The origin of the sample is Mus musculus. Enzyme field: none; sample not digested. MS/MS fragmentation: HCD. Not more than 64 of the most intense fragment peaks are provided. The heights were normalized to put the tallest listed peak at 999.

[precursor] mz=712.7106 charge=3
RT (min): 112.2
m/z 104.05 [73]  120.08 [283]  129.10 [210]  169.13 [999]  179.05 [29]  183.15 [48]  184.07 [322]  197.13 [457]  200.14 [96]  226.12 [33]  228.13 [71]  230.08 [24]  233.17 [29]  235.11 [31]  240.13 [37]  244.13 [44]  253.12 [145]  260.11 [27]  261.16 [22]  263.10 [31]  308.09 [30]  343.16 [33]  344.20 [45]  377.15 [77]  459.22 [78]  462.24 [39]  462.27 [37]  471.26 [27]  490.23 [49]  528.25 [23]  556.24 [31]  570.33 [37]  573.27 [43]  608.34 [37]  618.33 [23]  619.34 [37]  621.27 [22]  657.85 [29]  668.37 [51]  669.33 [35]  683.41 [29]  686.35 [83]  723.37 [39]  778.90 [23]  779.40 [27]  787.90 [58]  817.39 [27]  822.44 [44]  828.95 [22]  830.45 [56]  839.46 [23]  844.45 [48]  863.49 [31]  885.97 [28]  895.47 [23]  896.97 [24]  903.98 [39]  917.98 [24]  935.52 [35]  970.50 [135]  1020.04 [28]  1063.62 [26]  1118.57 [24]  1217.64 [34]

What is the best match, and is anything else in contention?
PVFDNLMQQKLVDKNIFS
Assignment confidence: 99%
Runners-up: none

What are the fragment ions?
104.05 is Imm-M | 120.08 is Imm-F | 169.13 is a2 | 197.13 is b2 | 200.14 is int. NL-CO | 228.13 is int. NL | 230.08 is int. DN | 233.17 is int. IF-CO | 235.11 is y2-H2O | 244.13 is int. DK | 253.12 is y2 | 260.11 is int. MQ | 261.16 is int. IF | 263.10 is int. FD | 343.16 is int. DNL | 344.20 is b3 | 377.15 is int. FDN | 459.22 is b4 | 462.24 is y4-H2O | 471.26 is int. DKNI | 490.23 is int. FDNL | 556.24 is b5-NH3 | 573.27 is b5 | 608.34 is y5 | 657.85 is b11^2+ | 669.33 is b6-NH3 | 686.35 is b6 | 723.37 is y6 | 817.39 is b7 | 822.44 is y7 | 828.95 is b14^2+ | 830.45 is y14-H2O^2+ | 839.46 is y14^2+ | 885.97 is b15^2+ | 896.97 is y15^2+ | 935.52 is y8 | 970.50 is y16^2+ | 1020.04 is y17^2+ | 1063.62 is y9

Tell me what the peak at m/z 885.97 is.
m/z 885.97 is b15^2+: the first 15 residues (PVFDNLMQQKLVDKN), charge 2+.

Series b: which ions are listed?
b2, b3, b4, b5, b6, b7, b11, b14 and b15.